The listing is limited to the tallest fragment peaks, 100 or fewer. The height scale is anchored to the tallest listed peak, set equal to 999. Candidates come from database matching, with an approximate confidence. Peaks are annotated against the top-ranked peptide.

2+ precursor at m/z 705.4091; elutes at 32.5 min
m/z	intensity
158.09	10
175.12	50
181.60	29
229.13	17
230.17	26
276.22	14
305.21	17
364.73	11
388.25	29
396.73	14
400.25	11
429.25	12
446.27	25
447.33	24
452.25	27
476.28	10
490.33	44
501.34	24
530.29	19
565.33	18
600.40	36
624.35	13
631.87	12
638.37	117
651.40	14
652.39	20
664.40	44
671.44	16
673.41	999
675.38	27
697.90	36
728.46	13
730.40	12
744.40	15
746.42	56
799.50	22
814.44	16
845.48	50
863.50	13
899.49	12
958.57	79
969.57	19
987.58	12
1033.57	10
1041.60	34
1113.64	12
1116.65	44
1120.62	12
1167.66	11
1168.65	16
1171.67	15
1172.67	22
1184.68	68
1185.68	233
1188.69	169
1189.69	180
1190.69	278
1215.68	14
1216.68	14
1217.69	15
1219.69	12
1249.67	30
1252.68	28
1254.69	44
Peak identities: 158.09: y1-NH3, 175.12: y1, 229.13: y2-NH3, 305.21: intact tag, 429.25: y4-NH3, 446.27: y4, 452.25: b1, 501.34: b2-CH4SO, 530.29: y5-NH3, 565.33: b2, 600.40: b3-CH4SO, 664.40: b3, 671.44: b4-CH4SO, 673.41: precursor-CH4SO++, 675.38: y7, 728.46: b5-CH4SO, 746.42: y8, 799.50: b6-CH4SO, 845.48: y9, 863.50: b6, 958.57: y10, 987.58: b8-CH4SO, 1033.57: b8-H2O, 1217.69: b10-H2O
Best match: (tmtpro)-M(ox)LVAGATSIAR
Match probability: 0.90
Mods: a TMTpro tag on the N-terminus and oxidation on M1 | Monoisotopic mass: 1408.8033 Da | Precursor error: +0.3 ppm | Cleavages seen: 7 of 10 | From protein: Vinculin (Vcl, Q64727) | Order not fixed by the main ion series: G5-A6, S8-A10

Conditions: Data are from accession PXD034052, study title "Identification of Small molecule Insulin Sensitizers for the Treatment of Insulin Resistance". Sample organism: Mus musculus. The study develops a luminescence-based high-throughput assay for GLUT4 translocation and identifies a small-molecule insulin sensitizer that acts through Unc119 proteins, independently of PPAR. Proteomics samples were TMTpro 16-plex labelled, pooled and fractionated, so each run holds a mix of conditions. Conditions of this sample: multiplex: pooled TMTpro-16plex channels of mixed experimental conditions. Proteolysis: trypsin. Fragmentation: HCD; instrument: Orbitrap Eclipse.